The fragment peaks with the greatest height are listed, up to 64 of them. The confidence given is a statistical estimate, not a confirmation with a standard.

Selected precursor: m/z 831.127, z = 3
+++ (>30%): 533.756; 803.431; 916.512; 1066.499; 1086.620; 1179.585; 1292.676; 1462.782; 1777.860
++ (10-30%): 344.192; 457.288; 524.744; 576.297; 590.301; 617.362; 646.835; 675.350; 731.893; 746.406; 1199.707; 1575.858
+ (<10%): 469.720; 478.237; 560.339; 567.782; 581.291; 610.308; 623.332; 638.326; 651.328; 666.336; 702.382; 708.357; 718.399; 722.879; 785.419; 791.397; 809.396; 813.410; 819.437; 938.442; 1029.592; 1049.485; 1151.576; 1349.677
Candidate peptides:
* LGHN[Ammonia-loss]FVGTEQILLGLIGEGTGIAAK | leaning, 65%
Measured neutral mass: 2490.359 Da
Peak identities: 560.34 = y6 | 617.36 = y7 | 746.41 = y8 | 803.43 = y9 | 916.51 = y10 | 1029.59 = y11 | 1086.62 = y12 | 1199.71 = y13 | 651.33 = b6 | 708.36 = b7 | 809.40 = b8 | 938.44 = b9 | 469.72 = b9 2+ | 1066.50 = b10 | 533.76 = b10 2+ | 1179.59 = b11 | 590.30 = b11 2+ | 1292.68 = b12 | 646.84 = b12 2+ | 1462.78 = b14 | 731.89 = b14 2+ | 1575.86 = b15 | 785.42 = y9-H2O | 791.40 = b8-H2O | 1049.49 = b10-NH3 | 524.74 = b10-H2O 2+ | 581.29 = b11-H2O 2+ | 638.33 = b12-NH3 2+ | 722.88 = b14-H2O 2+ | 623.33 = a6

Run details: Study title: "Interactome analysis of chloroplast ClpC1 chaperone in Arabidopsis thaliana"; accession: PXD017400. Derived from Arabidopsis thaliana. Sample conditions: material: rosette leaf, StrepTactin affinity eluate. The digesting enzyme was trypsin. Instrument = Q Exactive.